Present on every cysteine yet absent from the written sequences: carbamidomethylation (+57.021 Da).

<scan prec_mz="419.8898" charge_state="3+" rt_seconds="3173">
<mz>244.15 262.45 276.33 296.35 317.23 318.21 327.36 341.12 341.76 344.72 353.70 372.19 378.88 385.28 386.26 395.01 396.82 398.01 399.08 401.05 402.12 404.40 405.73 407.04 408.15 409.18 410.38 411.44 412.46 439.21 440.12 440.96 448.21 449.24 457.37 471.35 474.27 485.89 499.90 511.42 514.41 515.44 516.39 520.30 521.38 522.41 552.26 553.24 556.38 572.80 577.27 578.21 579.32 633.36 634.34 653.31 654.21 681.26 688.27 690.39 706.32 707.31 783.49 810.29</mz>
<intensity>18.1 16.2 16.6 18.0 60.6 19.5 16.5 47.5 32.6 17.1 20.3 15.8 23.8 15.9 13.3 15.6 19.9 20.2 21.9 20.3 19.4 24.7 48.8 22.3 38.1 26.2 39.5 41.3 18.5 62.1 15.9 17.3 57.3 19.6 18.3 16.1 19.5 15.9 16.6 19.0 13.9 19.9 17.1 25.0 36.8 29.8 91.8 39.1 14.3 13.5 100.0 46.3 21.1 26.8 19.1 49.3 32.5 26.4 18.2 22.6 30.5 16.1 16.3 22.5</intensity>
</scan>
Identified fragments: 317.23 y3 +GIK, 448.21 y4 +M, 577.27 y5 +E, 706.32 y6 +E, 353.70 y6²⁺, 410.38 y7²⁺ +L, 439.21 b3 +KYF, 552.26 b4 +L, 681.26 b5 +E, 341.12 b5²⁺, 810.29 b6 +E, 405.73 b6²⁺, 471.35 b7²⁺ +M, 499.90 b8²⁺ +G, 556.38 b9²⁺ or y9-H2O²⁺, 440.12 b3 13C, 449.24 y4 13C, 553.24 b4 13C, 578.21 y5 13C, 707.31 y6 13C
Possible peptides:
* KYFLEEMGIK (secure)
Modified residues: none; Formula: C59H92N12O16S; Calculated mass: 1256.6475 Da; Mass error: +0.1 ppm; Explained intensity: 45%; Bonds covered: 6 of 9; Protein: Vascular cell adhesion protein 1 (Vcam1, P29533); Location: 450-459; Taxon: Mus musculus; Order taken from the database: K1-F3, I9-K10

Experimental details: Species of origin: Mus musculus. Experimental condition: material: pulmonary artery smooth muscle cells; treatment: hypoxia. Digestion protease: trypsin. The instrument was Orbitrap Fusion ETD. The fragment scans are low resolution (about ±0.5 m/z).